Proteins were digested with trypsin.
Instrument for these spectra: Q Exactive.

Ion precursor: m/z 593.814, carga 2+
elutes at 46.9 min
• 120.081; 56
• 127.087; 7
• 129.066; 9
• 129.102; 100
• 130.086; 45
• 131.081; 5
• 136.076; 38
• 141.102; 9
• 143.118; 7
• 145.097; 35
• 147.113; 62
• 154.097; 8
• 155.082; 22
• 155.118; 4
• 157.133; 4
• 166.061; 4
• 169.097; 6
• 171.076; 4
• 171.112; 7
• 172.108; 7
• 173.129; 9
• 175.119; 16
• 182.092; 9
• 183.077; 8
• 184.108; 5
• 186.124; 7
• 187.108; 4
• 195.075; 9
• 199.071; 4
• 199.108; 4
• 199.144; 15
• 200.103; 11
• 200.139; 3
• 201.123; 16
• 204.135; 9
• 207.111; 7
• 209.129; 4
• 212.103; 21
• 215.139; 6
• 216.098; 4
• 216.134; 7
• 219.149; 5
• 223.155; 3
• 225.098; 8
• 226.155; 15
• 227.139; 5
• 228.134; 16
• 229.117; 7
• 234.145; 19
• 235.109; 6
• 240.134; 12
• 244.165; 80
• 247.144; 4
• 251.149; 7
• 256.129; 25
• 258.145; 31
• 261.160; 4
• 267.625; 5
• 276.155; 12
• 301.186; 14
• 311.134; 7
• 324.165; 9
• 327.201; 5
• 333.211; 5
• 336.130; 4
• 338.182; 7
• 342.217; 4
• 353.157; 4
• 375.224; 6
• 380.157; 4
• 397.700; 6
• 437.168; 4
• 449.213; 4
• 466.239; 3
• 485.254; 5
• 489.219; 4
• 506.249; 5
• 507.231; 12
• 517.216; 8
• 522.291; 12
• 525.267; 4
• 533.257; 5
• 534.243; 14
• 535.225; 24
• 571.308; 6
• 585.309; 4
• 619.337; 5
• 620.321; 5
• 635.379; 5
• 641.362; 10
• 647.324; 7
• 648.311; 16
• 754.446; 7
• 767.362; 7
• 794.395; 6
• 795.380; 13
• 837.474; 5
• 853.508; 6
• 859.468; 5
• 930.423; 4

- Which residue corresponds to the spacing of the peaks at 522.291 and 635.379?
  The gap is 113.088, which matches leucine or isoleucine (L/I), residue mass 113.084.

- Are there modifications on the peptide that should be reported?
  Negative.

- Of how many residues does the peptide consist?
  Residue count: 10.

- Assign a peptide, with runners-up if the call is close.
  {"QAQSHIFVEK": "very high"}

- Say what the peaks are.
  120.081: immonium F
129.102: y1-H2O
130.086: y1-NH3
147.113: y1
172.108: a2
182.092: b2-H2O
183.077: b2-NH3
200.103: b2
258.145: y2-H2O
267.625: b5-H2O 2+
276.155: y2
311.134: b3-NH3
324.165: b6-H2O 2+
338.182: int SHI
353.157: int QSH
375.224: y3
397.700: b7-H2O 2+
466.239: int QSHI
485.254: int SHIF
522.291: y4
534.243: b5-H2O
535.225: b5-NH3
635.379: y5
647.324: b6-H2O
648.311: b6-NH3
794.395: b7-H2O
795.380: b7-NH3
859.468: y7

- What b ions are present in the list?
  b2.

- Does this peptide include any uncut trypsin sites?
  None present.

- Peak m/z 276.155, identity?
  The peak at m/z 276.155 is y2: the last 2 residues (EK), charge 1+.